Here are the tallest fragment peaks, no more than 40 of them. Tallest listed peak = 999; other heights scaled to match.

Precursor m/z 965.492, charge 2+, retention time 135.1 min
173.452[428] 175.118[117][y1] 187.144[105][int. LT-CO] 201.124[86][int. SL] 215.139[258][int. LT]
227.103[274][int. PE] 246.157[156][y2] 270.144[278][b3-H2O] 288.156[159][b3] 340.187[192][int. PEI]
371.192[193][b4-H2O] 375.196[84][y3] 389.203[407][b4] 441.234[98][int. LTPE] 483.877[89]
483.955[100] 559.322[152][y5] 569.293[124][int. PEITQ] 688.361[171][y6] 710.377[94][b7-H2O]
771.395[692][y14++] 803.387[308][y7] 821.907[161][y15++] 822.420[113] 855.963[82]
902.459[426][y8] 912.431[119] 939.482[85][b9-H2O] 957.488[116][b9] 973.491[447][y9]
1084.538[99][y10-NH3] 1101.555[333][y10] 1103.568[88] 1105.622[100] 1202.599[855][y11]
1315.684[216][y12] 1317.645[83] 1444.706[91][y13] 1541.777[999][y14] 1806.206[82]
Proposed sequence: SSLTPEITQAVDEALEAR 99%
Chemical formula: C81H136N22O32
Cleavages seen: 14 of 17
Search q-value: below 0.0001
Precursor neutral mass: 1928.969 Da

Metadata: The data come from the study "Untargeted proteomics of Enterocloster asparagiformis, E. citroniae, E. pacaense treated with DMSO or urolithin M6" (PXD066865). Sample details: material: cell lysate; treatment: vehicle (DMSO); time: 4 h. Protein digestion was performed with trypsin. Which instrument? Orbitrap Fusion.